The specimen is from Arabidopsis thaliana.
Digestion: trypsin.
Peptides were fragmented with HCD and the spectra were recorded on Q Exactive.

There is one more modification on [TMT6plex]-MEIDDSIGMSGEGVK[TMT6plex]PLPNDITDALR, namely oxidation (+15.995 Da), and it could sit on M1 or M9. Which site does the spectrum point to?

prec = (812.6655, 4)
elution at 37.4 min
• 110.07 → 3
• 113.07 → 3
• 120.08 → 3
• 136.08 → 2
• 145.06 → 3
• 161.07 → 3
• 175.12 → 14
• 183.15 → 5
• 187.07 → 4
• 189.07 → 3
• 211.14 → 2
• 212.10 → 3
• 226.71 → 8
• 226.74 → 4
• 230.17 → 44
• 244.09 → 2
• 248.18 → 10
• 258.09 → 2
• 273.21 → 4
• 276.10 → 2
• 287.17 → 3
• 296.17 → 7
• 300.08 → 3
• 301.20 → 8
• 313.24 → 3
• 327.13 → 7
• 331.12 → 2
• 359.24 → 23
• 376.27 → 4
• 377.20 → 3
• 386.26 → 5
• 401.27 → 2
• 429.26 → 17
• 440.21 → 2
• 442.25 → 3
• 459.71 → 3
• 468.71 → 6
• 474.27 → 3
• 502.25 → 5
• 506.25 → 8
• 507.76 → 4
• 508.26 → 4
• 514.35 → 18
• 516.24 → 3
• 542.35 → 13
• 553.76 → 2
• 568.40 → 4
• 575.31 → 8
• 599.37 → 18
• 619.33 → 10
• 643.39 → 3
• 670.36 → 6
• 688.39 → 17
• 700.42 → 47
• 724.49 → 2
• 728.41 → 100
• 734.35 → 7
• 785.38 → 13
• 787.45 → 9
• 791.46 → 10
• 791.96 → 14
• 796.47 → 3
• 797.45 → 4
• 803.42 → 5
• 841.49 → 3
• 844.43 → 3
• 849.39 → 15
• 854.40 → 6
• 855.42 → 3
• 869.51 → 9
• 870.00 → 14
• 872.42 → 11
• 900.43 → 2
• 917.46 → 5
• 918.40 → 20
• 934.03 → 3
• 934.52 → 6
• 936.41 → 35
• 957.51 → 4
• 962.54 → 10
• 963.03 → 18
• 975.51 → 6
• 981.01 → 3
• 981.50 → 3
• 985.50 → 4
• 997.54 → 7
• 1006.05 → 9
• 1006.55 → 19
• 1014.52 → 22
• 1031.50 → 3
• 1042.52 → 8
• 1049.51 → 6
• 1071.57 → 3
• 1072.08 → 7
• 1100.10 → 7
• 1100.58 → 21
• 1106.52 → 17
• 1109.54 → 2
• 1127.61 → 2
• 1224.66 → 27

When tested against b5 at 849.39, b6 at 936.41 and b8 at 1106.52, the placement at M1 holds and the placement at M9 does not. Site = M1; peptide = [TMT6plex]-M[Oxidation]EIDDSIGMSGEGVK[TMT6plex]PLPNDITDALR.

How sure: 99%
Identified fragments: y1 175.12, y3 359.24, y4 474.27, y5 575.31, y6 688.39, y7 803.42, y8 917.46, y9 1014.52, y9(2+) 507.76, y10 1127.61, y11 1224.66, y12(2+) 791.46, y14(2+) 869.51, y15(2+) 934.03, y16(2+) 962.54, y17(2+) 1006.05, y18(2+) 1071.57, y19(2+) 1100.10, b1 377.20, b2 506.25, b3 619.33, b4 734.35, b5 849.39, b6 936.41, b7 1049.51, b8 1106.52, y8-17 900.43, y17-17(2+) 997.54, b2-64 442.25, b4-64 670.36, b5-64 785.38, b6-64 872.42, b6-18 918.40, b7-64 985.50, b8-64 1042.52, internal GEG 244.09, internal GMS-18 258.09, internal GMS 276.10, internal PND 327.13, internal SGEG 331.12, internal LPND 440.21, internal GVK[TMT6plex] 514.35, internal K[TMT6plex]PL 568.40, internal EGVK[TMT6plex] 643.39, cleaved tag 230.17, y9(2+) isotope 508.26, y12(2+) isotope 791.96, y14(2+) isotope 870.00, y15(2+) isotope 934.52, y16(2+) isotope 963.03, y17(2+) isotope 1006.55